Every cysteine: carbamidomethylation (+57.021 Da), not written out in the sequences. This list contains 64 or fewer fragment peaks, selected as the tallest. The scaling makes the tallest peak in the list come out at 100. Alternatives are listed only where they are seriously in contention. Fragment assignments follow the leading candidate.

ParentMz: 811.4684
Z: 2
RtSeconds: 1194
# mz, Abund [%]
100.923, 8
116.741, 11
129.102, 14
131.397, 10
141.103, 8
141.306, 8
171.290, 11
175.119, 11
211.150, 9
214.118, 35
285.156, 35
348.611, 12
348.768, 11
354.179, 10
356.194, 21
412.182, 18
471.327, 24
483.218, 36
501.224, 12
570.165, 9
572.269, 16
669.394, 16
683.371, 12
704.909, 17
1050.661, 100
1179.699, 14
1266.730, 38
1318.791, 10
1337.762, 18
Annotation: y4 = 471.327 | y10 = 1050.661 | y11 +E = 1179.699 | y12 +S = 1266.730 | y13 +A = 1337.762 | y13²⁺ = 669.394 | y14²⁺ +A = 704.909 | b3 +AAA = 214.118 | b4 +A = 285.156 | b5 +A = 356.194 | b7 +SE = 572.269 | y1-H2O = 129.102
Proposed peptide: AAAAASEPAPVSKPVKK
Posterior probability: 0.90
Precursor mass error: +1.4 ppm
Explained intensity: 63%
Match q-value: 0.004
Protein: ADP,ATP carrier protein (AXG93_3491s1200, A0A176VMV4)
Position in protein: 124-140
Protein's organism: Marchantia polymorpha
Observed mass: 1620.922 Da
Peptide ends: one end was not made by the enzyme
Order not fixed by the main ion series: P8-K13, P14-K17

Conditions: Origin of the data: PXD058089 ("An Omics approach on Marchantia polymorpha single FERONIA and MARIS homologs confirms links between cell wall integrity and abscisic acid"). Derived from Marchantia polymorpha. Recorded for this sample: run type: fraction series; material: thallus with rhizoids; pooled conditions: Tak-1, Tak-2, Mpfer-1, Mpmri-1; extract: strong cation exchange fractionation; fraction: SCX fraction 8. Digestion was done with trypsin. For these measurements the instrument was Q Exactive Plus and fragmentation was done by HCD.